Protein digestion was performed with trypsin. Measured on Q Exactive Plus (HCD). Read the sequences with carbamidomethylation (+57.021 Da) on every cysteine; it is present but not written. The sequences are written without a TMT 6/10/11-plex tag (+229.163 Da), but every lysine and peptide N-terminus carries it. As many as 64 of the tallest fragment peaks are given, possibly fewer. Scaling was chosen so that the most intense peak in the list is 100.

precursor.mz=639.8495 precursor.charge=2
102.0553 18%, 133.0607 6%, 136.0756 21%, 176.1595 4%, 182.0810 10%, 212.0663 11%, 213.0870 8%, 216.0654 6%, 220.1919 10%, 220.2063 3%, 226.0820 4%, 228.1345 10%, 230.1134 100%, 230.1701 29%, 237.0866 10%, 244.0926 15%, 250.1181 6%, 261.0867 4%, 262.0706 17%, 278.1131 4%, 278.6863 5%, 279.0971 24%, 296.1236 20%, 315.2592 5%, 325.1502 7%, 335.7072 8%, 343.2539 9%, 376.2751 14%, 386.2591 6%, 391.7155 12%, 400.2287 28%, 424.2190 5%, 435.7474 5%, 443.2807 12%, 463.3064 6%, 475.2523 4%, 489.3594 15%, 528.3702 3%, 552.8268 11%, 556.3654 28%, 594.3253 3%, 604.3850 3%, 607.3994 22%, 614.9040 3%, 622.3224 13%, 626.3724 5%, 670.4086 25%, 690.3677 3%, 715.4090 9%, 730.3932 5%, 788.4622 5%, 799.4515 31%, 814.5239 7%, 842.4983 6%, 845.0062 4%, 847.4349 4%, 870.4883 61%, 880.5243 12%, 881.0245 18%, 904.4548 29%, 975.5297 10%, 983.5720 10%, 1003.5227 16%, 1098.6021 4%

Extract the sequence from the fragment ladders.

The precursor ion at m/z 639.8495 carries charge 2+, so its neutral mass is 1277.684 Da.

For the b series, read from the N-terminus and start from a proton (1.007):
b 386.2591: +385.2518 = a gap consistent with R, or G + V, after taking off the terminal +229.16
b 443.2807: +57.0216 = G
b 556.3654: +113.0847 = L/I
b 670.4086: +114.0432 = N
b 799.4515: +129.0429 = E
b 870.4883: +71.0368 = A
b 983.5720: +113.0837 = L/I
Difference between MH+ less water and the last b ion: 277.11 = a gap consistent with N + Y

What the steps support is {385.2518}GLNEAL{277.11}; they leave the rest open. L = Leu or Ile.

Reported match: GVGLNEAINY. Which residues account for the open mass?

[+229.1629]-GV weighs 385.253, for the gap of 385.2518.
NY weighs 277.106, for the gap of 277.11.
The peptide's calculated mass is 1277.682 Da.

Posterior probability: 0.99
Peak identities:
* 182.0810 = y(1)
* 296.1236 = y(2)
* 386.2591 = b(2)
* 443.2807 = b(3)
* 556.3654 = b(4)
* 670.4086 = b(5)
* 799.4515 = b(6)
* 870.4883 = b(7)
* 983.5720 = b(8)
* 278.1131 = y(2)-18
* 279.0971 = y(2)-17
* 528.3702 = a(4)
* 842.4983 = a(7)
* 102.0553 = Imm-E
* 136.0756 = Imm-Y
* 230.1701 = cleaved tag